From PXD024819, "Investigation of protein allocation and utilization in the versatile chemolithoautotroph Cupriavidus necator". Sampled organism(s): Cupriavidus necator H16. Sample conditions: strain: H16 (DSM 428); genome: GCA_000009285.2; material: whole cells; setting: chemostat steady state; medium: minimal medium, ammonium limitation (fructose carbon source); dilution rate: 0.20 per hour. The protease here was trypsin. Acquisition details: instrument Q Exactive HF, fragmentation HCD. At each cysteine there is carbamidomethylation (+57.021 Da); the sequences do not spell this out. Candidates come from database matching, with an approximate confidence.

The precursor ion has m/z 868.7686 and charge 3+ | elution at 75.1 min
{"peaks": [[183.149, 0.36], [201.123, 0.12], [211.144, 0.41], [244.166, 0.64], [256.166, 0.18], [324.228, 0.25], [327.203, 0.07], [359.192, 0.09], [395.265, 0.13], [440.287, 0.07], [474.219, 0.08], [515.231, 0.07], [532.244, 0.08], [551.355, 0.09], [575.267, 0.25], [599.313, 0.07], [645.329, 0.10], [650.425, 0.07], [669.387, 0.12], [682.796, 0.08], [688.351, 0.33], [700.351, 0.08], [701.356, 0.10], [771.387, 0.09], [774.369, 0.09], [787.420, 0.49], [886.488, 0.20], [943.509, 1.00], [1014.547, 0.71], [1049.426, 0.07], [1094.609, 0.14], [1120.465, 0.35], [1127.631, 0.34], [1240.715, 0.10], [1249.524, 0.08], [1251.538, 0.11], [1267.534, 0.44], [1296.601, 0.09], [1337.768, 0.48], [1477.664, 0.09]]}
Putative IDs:
- GVVM[Oxidation]ELEDCAFPLLAGVVITDDPK [secure]
Calculated mass: 2603.2863 Da
Mass error: -0.9 ppm
From protein: Malate dehydrogenase (mdh, Q0K8F5)
Protein's organism: Cupriavidus necator
Fragment assignments: 244.166 -> y2, 359.192 -> y3, 474.219 -> y4, 575.267 -> y5, 688.351 -> y6, 787.420 -> y7, 886.488 -> y8, 943.509 -> y9, 1014.547 -> y10, 1127.631 -> y11, 1240.715 -> y12, 1337.768 -> y13, 669.387 -> y13²⁺, 256.166 -> b3, 532.244 -> b5, 645.329 -> b6, 774.369 -> b7, 1049.426 -> b9, 1120.465 -> b10, 1267.534 -> b11, 1477.664 -> b13, 1249.524 -> b11-H2O, 183.149 -> internal PL-CO, 211.144 -> internal PL, 324.228 -> internal PLL, 327.203 -> internal AGVV, 395.265 -> internal PLLA, 551.355 -> internal PLLAGV